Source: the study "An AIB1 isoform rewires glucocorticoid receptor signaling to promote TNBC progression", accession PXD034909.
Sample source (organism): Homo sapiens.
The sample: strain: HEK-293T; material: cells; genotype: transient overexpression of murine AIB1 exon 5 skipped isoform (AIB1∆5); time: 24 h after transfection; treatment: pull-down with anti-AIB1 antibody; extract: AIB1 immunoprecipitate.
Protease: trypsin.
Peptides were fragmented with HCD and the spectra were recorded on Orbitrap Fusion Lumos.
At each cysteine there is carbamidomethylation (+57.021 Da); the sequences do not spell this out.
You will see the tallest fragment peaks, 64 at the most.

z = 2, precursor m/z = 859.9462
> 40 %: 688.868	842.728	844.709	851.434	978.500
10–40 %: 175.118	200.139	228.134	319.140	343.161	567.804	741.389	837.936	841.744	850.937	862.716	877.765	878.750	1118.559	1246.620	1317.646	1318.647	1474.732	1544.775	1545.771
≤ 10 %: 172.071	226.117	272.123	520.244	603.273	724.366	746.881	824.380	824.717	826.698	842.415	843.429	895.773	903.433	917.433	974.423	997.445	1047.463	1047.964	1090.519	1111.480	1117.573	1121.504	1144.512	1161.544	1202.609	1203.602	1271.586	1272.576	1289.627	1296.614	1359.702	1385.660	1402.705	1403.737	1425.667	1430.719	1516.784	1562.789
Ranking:
1. NLDIERPTYTNLNR (firm)
Modified residues: none | Formula: C73H119N23O25 | Theoretical neutral mass: 1717.8747 Da | Bonds covered: 8 of 13 | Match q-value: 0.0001 | Measured neutral mass: 1717.878 Da | Order not fixed by the main ion series: N1-L2, I4-E5, P7-T10
Peaks accounted for:
175.118	y1
200.139	a2
228.134	b2
343.161	b3
567.804	y9++
688.868	y11++
724.366	b6-NH3
741.389	b6
850.937	prec-H2O++
851.434	prec-NH3++
978.500	y8
1117.573	y9-NH3
1203.602	b10
1246.620	y10-NH3
1317.646	b11
1318.647	b11 iso1
1359.702	y11-NH3
1430.719	b12
1474.732	y12-NH3
1516.784	a13
1544.775	b13
1545.771	b13 iso1